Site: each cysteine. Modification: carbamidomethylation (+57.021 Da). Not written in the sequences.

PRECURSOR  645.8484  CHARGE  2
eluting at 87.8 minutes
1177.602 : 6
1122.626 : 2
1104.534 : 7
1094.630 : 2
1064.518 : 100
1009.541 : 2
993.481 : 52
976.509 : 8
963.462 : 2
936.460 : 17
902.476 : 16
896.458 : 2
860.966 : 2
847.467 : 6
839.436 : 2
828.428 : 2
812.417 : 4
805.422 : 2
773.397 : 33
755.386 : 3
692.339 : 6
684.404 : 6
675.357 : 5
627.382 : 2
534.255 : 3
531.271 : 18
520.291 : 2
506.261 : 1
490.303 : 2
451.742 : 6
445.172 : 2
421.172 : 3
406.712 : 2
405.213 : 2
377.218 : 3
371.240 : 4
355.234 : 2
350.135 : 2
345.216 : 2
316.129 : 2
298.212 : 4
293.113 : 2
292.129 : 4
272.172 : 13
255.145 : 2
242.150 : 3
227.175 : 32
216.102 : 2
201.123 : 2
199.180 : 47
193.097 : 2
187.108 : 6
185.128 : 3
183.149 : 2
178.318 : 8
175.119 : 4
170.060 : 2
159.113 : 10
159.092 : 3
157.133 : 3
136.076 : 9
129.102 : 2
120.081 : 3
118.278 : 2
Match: LLAGYEICVPR
Match probability: 0.99
Modified residues: only the fixed ones | Molecular formula: C58H95N15O16S | Calculated mass: 1289.6802 Da | Intensity explained: 71% | Backbone bonds with an ion: 9 of 10 | Precursor neutral mass: 1289.682 Da | Stretches of unproven order: E6-I7
Peak assignments: 136.076 [imm(Y)] | 157.133 [internal LA-CO] | 175.119 [y1] | 185.128 [internal LA] | 199.180 [a2] | 227.175 [b2] | 242.150 [internal LAG] | 255.145 [y2-NH3] | 272.172 [y2] | 292.129 [internal AGY] | 293.113 [internal YE] | 298.212 [b3] | 350.135 [internal GYE] | 355.234 [b4] | 371.240 [y3] | 405.213 [internal LAGY] | 421.172 [internal AGYE] | 531.271 [y4] | 755.386 [y6-H2O] | 773.397 [y6] | 936.460 [y7] | 993.481 [y8] | 1064.518 [y9] | 1177.602 [y10]

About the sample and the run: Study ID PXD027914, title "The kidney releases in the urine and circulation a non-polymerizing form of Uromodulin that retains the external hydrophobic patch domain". Conditions of this sample: organism: Homo sapiens; method: Orbitrap Fusion Lumos, trypsin digest, EThcD. Digestion enzyme: trypsin. Fragmentation: HCD.